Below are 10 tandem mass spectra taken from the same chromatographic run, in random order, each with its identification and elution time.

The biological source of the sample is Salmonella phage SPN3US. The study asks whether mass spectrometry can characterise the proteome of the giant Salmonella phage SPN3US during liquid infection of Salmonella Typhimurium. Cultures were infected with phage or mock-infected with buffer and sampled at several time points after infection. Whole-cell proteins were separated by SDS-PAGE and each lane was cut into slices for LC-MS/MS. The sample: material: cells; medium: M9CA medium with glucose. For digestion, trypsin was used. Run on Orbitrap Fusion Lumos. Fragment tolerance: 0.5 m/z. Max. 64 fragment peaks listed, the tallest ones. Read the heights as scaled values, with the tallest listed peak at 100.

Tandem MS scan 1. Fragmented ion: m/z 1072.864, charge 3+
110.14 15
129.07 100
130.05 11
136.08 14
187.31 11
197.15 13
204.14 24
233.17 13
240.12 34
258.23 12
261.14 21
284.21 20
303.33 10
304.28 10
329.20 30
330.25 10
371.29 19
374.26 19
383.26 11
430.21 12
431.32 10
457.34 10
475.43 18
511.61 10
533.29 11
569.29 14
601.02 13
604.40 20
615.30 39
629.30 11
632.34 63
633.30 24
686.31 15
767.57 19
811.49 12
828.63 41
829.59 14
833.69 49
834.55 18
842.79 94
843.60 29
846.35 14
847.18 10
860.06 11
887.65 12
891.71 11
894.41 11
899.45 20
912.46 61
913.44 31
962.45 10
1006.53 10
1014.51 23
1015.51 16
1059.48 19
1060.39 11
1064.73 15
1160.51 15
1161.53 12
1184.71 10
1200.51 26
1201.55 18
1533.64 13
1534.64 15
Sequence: DRFNVPVADADLEKLPYITFPEGSEEHK (99%)
Assignments:
284.21,y2
629.30,y5
686.31,y6
912.46,y8
1059.48,y9
1160.51,y10
1533.64,y13
533.29,b4
632.34,b5
828.63,b7
899.45,b8
1014.51,b9
1200.51,b11
601.02,b11++
842.79,b15++
129.07,y1-H2O
894.41,y8-H2O
615.30,b5-NH3
811.49,b7-NH3
833.69,b15-H2O++
767.57,y13++ or y20-H2O+++
110.14,imm. H
136.08,imm. Y
633.30,b5 isotope
829.59,b7 isotope
913.44,y8 isotope
1015.51,b9 isotope
1060.39,y9 isotope
1161.53,y10 isotope
Retention time: 85.8 min

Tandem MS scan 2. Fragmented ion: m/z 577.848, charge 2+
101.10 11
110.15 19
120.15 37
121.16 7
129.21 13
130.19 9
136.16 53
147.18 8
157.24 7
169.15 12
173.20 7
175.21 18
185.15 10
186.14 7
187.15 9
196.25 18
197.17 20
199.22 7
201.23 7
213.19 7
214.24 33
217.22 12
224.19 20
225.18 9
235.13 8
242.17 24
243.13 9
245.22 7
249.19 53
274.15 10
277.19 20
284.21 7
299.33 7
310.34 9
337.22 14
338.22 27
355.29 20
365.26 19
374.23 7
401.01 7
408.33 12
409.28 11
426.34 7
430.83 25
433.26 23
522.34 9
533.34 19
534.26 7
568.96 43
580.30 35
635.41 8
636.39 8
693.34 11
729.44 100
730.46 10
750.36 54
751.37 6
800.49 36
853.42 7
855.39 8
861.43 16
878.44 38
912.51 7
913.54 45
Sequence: QLLAPVSSLAR (99%)
Assignments:
175.21,y1
533.34,y5
729.44,y7
365.26,y7++
800.49,y8
401.01,y8++
913.54,y9
242.17,b2
355.29,b3
426.34,b4
157.24,y1-H2O
224.19,b2-H2O
337.22,b3-H2O
338.22,b3-NH3
408.33,b4-H2O
101.10,a1
214.24,a2
568.96,p-H2O++
534.26,y5 isotope
730.46,y7 isotope
Retention time: 59.0 min

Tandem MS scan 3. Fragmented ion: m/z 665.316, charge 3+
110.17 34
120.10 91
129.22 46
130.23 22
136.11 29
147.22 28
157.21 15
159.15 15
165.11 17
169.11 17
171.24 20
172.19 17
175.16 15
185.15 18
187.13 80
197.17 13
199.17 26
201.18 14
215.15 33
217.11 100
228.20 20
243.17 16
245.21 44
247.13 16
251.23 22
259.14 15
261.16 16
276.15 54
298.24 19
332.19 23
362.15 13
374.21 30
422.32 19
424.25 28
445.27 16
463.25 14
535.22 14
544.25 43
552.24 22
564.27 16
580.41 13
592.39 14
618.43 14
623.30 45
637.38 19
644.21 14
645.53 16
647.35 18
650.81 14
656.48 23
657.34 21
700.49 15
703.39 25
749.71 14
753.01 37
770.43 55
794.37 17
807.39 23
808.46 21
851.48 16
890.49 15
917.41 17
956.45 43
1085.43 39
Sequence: DVFQVDYTMTHLPDGQK (99%)
Assignments:
147.22,y1
332.19,y3
544.25,y5
794.37,y7
564.27,y10++
703.39,y12++
753.01,y13++
890.49,y15++
215.15,b2
362.15,b3
129.22,y1-H2O
197.17,b2-H2O
851.48,b15-H2O++
187.13,a2
110.17,imm. H
120.10,imm. F
136.11,imm. Y
Retention time: 74.0 min

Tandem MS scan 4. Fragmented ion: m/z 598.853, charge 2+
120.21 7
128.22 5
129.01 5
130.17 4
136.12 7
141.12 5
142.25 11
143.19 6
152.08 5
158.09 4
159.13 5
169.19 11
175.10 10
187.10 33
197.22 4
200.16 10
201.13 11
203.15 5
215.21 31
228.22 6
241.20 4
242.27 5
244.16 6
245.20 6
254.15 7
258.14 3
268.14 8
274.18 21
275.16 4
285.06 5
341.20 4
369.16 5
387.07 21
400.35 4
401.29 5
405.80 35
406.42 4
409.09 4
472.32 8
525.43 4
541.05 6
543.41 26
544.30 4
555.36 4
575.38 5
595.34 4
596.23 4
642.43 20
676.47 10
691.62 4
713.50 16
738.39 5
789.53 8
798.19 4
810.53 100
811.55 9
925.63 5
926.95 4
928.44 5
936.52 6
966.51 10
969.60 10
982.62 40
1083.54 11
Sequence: LTGDPAVAAILR (99%)
Assignments:
175.10,y1
401.29,y3
472.32,y4
543.41,y5
642.43,y6
713.50,y7
810.53,y8
405.80,y8++
925.63,y9
982.62,y10
1083.54,y11
215.21,b2
387.07,b4
555.36,b6
158.09,y1-NH3
525.43,y5-H2O
197.22,b2-H2O
254.15,b3-H2O
369.16,b4-H2O
187.10,a2
244.16,a3
544.30,y5 isotope
811.55,y8 isotope
Retention time: 66.3 min

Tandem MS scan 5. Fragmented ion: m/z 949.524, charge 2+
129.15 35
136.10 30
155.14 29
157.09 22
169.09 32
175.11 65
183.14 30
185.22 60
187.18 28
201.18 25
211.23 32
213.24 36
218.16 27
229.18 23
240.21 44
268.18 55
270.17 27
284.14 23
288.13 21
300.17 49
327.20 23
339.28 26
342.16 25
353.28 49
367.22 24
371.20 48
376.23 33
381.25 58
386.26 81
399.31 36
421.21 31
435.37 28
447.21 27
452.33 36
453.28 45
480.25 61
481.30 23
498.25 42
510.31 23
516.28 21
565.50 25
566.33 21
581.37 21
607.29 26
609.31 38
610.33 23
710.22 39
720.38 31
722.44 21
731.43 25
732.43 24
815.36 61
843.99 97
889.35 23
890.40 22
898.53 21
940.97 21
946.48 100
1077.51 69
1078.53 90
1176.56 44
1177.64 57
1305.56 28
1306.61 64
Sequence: LVGPLIEVMGSAGEELKR (99%)
Assignments:
175.11,y1
731.43,y6
889.35,y8
946.48,y9
1077.51,y10
1176.56,y11
1305.56,y12
213.24,b2
270.17,b3
367.22,b4
480.25,b5
722.44,b7
157.09,y1-H2O
1078.53,b11-H2O
185.22,a2
339.28,a4
452.33,a5
481.30,b5 isotope
Retention time: 86.8 min

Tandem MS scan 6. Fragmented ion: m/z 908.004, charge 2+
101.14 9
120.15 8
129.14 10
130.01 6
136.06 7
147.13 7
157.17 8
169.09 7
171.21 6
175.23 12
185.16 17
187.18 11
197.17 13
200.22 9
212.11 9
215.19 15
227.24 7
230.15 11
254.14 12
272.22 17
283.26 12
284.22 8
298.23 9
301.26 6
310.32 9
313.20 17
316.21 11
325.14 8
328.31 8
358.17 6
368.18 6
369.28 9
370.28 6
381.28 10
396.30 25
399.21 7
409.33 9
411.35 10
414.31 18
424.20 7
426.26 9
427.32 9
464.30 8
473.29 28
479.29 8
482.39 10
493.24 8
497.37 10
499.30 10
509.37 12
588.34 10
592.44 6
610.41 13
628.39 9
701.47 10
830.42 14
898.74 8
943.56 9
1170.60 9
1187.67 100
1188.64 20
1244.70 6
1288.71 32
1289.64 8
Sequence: LAQTLTPFIEIDALNR (99%)
Assignments:
175.23,y1
473.29,y4
588.34,y5
701.47,y6
830.42,y7
943.56,y8
1187.67,y10
1288.71,y11
185.16,b2
313.20,b3
414.31,b4
628.39,b6
272.22,y2-NH3
1170.60,y10-NH3
396.30,b4-H2O
509.37,b5-H2O
610.41,b6-H2O
499.30,a5
157.17,a2 or y1-H2O
120.15,imm. F
1188.64,y10 isotope
1289.64,y11 isotope
Retention time: 88.7 min

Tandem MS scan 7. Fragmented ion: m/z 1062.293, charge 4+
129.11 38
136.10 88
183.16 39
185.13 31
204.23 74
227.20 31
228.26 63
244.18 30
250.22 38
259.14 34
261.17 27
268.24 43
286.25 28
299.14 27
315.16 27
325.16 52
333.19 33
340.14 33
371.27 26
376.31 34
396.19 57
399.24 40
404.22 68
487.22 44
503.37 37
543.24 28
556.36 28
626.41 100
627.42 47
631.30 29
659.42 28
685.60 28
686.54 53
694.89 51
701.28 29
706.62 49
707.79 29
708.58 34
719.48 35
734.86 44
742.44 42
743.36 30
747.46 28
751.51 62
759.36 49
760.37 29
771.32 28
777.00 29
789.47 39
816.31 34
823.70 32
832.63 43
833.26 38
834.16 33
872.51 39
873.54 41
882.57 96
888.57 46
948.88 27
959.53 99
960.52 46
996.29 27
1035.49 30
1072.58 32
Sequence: EEVM(+15.99)LTC(+57.02)RPGQALYVINPSTLVQYPLNAIAEQQVAEGK (99%)
Assignments:
204.23,y2
333.19,y3
404.22,y4
503.37,y5
631.30,y6
759.36,y7
888.57,y8
959.53,y9
1072.58,y10
259.14,b2
719.48,b6
1035.49,b8
659.42,b11++
694.89,b12++
751.51,b13++
882.57,b15++
996.29,b17++
129.11,y1-H2O
315.16,y3-H2O
701.28,b6-H2O
136.10,imm. Y
760.37,y7 isotope
960.52,y9 isotope
Retention time: 105.9 min

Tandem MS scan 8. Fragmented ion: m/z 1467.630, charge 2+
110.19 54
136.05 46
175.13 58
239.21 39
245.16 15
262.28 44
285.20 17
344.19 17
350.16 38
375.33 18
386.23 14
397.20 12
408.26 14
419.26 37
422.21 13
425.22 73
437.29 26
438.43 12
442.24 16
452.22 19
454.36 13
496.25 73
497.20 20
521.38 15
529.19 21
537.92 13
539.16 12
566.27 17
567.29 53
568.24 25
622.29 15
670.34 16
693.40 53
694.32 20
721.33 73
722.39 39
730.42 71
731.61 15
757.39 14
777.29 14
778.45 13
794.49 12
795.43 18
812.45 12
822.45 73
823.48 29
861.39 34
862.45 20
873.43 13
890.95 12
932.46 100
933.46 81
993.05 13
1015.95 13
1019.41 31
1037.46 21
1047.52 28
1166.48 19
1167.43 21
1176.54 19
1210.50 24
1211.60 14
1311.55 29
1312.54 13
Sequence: DAYSFHTSQESLQETYDAMYAAYSR (99%)
Assignments:
175.13,y1
262.28,y2
425.22,y3
496.25,y4
567.29,y5
730.42,y6
861.39,y7
932.46,y8
1047.52,y9
1210.50,y10
1311.55,y11
350.16,b3
437.29,b4
721.33,b6
822.45,b7
1037.46,b9
1166.48,b10
812.45,b14++
245.16,y2-NH3
408.26,y3-NH3
419.26,b4-H2O
566.27,b5-H2O
1019.41,b9-H2O
110.19,imm. H
136.05,imm. Y
497.20,y4 isotope
568.24,y5 isotope
722.39,b6 isotope
731.61,y6 isotope
823.48,b7 isotope
862.45,y7 isotope
1211.60,y10 isotope
1312.54,y11 isotope
Retention time: 87.6 min

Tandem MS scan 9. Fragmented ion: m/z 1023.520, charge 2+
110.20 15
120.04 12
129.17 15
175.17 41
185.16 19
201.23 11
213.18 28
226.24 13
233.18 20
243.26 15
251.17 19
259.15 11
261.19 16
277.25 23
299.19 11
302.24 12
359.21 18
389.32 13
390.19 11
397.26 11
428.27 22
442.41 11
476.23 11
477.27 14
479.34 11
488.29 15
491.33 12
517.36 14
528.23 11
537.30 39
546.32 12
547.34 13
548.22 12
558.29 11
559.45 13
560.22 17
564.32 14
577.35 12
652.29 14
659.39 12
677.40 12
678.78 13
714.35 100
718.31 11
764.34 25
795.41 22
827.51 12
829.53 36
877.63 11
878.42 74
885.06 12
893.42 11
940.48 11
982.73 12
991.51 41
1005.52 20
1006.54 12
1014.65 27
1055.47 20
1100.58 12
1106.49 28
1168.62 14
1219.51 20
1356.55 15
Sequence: FIQSTLHLDIPEDYQAR (99%)
Assignments:
175.17,y1
537.30,y4
652.29,y5
878.42,y7
991.51,y8
1106.49,y9
1219.51,y10
1356.55,y11
829.53,y14++
893.42,y15++
261.19,b2
389.32,b3
476.23,b4
577.35,b5
827.51,b7
940.48,b8
1055.47,b9
1168.62,b10
764.34,y6-NH3
243.26,b2-H2O
560.22,b5-NH3
233.18,a2
1014.65,p-H2O++
110.20,imm. H
Retention time: 72.3 min

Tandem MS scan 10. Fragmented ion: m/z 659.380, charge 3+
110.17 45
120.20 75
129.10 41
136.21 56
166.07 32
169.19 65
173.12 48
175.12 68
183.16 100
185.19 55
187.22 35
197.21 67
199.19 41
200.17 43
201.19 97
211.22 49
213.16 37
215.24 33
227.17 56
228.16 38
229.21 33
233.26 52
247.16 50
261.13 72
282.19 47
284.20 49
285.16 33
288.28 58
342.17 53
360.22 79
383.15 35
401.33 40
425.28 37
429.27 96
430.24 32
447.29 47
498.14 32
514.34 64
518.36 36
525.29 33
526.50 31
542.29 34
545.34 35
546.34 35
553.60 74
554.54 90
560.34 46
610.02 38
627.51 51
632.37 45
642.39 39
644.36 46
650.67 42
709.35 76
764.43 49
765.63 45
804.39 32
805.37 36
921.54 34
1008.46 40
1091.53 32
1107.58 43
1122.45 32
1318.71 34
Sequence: EAVM(+15.99)IVPIVDEHLILIR (99%)
Assignments:
175.12,y1
288.28,y2
401.33,y3
514.34,y4
627.51,y5
764.43,y6
1008.46,y8
1107.58,y9
554.54,y9++
709.35,y12++
201.19,b2
447.29,b4
560.34,b5
173.12,a2
542.29,b10++ or b5-H2O
110.17,imm. H
Retention time: 94.3 min